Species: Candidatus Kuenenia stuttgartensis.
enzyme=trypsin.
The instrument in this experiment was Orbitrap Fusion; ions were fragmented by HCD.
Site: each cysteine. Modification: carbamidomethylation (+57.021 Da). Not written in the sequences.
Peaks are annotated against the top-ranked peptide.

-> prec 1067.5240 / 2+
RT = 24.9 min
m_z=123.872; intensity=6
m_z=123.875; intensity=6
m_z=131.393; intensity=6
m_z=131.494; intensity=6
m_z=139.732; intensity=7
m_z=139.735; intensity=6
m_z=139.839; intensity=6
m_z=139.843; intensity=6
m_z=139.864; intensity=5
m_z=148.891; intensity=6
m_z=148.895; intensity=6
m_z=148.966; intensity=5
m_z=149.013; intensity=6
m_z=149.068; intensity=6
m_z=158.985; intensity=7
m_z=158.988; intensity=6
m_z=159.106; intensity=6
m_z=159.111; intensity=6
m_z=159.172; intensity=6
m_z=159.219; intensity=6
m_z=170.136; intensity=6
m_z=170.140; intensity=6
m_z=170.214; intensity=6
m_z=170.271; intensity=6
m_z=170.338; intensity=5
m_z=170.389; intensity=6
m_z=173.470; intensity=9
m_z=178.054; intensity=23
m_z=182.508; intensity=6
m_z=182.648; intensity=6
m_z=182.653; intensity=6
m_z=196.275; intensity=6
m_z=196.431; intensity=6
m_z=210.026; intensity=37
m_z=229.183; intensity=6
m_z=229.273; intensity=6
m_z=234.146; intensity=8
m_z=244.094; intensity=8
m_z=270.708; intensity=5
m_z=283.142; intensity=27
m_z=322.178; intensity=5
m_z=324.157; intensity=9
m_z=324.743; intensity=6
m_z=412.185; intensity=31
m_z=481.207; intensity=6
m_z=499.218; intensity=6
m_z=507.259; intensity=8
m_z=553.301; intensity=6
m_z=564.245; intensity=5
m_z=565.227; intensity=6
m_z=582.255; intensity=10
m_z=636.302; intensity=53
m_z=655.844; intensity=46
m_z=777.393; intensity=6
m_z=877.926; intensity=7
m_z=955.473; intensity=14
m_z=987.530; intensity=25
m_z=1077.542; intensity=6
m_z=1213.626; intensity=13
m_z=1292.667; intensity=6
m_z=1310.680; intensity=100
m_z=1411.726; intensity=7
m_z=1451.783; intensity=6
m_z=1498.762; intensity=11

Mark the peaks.
234.146 y2 +SK, 553.301 y5 +YGV, 777.393 y7 +SH, 987.530 y9 +PL, 1213.626 y11 +PE, 1310.680 y12 +P, 655.844 y12^2, 1411.726 y13 +T, 1498.762 y14 +S, 955.473 y18^2, 322.178 b3 +[-17.0265]-QLP, 507.259 b5 +AN, 636.302 b6 +E, 1292.667 y12-H2O, 244.094 int(NE), 283.142 int(PAN), 324.157 int(PPE), 412.185 int(PANE), 499.218 int(PANES)

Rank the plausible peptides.
[-17.0265]-QLPANESTPPEPLSHYGVSK
How sure: high, 99%

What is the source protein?
Putative UDP-glucose 4-epimerase (RmlB, Q1Q482, Kuenenia stuttgartiensis), residues 127 to 146.

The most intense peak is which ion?
The signal at m/z 1310.680 corresponds to y12, namely the last 12 residues (PPEPLSHYGVSK), charge 1+.